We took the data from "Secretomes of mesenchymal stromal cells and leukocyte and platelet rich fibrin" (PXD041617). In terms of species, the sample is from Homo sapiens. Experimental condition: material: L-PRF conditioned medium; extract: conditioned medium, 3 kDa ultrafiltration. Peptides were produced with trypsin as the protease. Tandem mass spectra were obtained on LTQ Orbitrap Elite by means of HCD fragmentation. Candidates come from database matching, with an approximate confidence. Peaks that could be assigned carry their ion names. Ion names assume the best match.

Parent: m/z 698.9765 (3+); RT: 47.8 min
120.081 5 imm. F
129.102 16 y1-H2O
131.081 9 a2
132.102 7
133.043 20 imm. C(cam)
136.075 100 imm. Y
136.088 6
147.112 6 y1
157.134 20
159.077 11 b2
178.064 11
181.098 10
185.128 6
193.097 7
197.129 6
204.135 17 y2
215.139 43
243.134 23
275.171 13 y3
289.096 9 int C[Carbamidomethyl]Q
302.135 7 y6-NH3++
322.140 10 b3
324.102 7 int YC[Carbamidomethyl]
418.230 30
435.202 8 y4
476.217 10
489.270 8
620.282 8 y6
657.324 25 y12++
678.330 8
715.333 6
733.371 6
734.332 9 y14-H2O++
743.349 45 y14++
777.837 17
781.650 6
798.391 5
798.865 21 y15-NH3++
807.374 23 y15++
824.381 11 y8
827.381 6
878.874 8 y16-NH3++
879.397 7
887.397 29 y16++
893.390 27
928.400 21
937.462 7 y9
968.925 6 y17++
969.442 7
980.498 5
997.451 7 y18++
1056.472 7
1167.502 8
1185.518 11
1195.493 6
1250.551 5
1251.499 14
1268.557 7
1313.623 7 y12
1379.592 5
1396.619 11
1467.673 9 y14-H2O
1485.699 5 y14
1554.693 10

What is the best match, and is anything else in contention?
TGYC[Carbamidomethyl]QGDGYRIGFGQC[Carbamidomethyl]AGK (prob. 0.99)

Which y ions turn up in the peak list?
y1, y2, y3, y4, y6, y8, y9, y12, y14, y15, y16, y17 and y18.